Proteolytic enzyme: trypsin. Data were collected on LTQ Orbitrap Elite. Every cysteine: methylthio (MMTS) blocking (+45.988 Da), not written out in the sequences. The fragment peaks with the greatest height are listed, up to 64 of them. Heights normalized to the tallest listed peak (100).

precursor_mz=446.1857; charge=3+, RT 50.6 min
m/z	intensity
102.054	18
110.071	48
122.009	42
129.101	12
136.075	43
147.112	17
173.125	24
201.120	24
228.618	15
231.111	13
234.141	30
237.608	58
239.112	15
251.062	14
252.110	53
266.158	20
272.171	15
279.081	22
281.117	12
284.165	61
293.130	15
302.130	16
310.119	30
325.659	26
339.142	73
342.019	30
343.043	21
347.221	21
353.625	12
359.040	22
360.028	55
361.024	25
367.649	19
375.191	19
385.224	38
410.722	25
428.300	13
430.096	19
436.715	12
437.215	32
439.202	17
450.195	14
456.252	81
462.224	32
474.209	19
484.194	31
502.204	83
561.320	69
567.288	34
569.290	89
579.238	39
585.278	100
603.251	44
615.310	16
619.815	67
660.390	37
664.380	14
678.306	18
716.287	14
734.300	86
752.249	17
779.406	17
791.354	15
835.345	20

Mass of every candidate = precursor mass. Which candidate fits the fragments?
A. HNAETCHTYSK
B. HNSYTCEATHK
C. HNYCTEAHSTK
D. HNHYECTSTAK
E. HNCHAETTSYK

B
Counting the matched b and y ions gives 3 for A, 12 for B, 2 for C, 2 for D and 2 for E.

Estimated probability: 99%
Matched peaks: 147.112: y1, 385.224: y3, 456.252: y4, 734.300: y6, 367.649: y6^2, 835.345: y7, 252.110: b2, 339.142: b3, 502.204: b4, 603.251: b5, 302.130: b5^2, 752.249: b6, 129.101: y1-18, 567.288: y5-18, 716.287: y6-18, 484.194: b4-18, 293.130: b5-18^2, 474.209: a4, 102.054: immonium E, 110.071: immonium H, 136.075: immonium Y